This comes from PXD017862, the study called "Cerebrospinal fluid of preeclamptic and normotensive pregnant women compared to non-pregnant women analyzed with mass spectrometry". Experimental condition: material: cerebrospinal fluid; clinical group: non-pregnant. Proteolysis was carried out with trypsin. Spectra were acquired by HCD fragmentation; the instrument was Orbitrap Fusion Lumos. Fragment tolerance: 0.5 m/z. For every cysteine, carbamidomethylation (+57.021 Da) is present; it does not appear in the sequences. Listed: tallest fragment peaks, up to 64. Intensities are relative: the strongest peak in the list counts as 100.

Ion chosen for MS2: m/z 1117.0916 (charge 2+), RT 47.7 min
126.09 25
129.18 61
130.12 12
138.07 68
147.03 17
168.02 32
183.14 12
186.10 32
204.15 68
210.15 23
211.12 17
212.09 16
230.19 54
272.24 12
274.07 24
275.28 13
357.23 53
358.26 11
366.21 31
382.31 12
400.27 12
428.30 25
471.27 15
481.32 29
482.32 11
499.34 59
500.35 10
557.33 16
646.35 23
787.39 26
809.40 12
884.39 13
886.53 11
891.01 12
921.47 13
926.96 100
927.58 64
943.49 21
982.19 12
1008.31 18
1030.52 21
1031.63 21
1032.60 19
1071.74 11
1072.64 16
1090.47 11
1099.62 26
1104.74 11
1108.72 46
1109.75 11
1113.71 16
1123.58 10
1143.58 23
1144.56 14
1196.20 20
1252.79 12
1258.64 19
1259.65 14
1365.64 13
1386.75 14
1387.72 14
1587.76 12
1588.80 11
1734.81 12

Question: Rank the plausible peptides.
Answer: GITKVFSNGADLSGVTEEAPLK - secure, 99%

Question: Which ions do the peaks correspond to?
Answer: 129.18: y1-H2O+ | 147.03: y1+ | 272.24: b3+ | 357.23: y3+ | 358.26: y3+ 13C | 382.31: b4-H2O+ | 400.27: b4+ | 428.30: y4+ | 471.27: a5+ | 481.32: b5-H2O+ | 499.34: b5+ | 500.35: b5+ 13C | 557.33: y5+ | 646.35: b6+ | 787.39: y7+ | 886.53: y8+ or b9-H2O+ | 943.49: y9+ | 1030.52: y10+ | 1090.47: b11+ | 1143.58: y11+ | 1144.56: y11+ 13C | 1258.64: y12+ | 1259.65: y12+ 13C | 1386.75: y14+ | 1387.72: y14+ 13C | 1587.76: y16+ | 1588.80: y16+ 13C | 1734.81: y17+

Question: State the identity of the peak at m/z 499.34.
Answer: m/z: 499.34 | Ion: b5+ | Description: the first 5 residues (GITKV), charge 1+